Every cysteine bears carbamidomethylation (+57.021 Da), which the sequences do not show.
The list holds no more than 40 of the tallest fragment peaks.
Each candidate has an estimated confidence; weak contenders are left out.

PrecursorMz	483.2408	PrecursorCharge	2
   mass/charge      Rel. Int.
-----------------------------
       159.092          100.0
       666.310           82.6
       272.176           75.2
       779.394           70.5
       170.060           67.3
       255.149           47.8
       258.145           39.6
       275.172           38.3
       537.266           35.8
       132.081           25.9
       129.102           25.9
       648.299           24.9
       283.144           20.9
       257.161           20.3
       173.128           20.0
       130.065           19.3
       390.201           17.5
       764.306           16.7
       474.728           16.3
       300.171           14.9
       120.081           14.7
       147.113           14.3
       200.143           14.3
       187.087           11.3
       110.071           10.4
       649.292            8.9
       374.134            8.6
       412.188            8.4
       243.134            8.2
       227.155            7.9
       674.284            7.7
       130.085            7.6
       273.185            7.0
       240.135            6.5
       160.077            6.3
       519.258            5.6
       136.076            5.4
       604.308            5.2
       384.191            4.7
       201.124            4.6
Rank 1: WLEFDQK
Match confidence: 99%
Runners-up: none close
PTMs: none; Bond coverage: 6 of 6; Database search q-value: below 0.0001
Identified fragments:
- 147.11: y(1)
- 275.17: y(2)
- 390.20: y(3)
- 537.27: y(4)
- 666.31: y(5)
- 779.39: y(6)
- 300.17: b(2)
- 129.10: y(1)-H2O
- 130.09: y(1)-NH3
- 257.16: y(2)-H2O
- 258.15: y(2)-NH3
- 519.26: y(4)-H2O
- 648.30: y(5)-H2O
- 272.18: a(2)
- 474.73: parent-NH3++
- 243.13: internal-LE
- 120.08: F immonium
- 159.09: W immonium

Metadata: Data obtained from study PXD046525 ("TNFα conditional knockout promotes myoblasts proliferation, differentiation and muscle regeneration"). The sample was sourced from Mus musculus. Sample conditions: material: primary myoblasts; genotype: floxed control (Tnf flox); time: 2 days differentiation; extract: nuclear protein fraction. enzyme=trypsin. Precursors were fragmented using HCD; instrument: Orbitrap Exploris 480.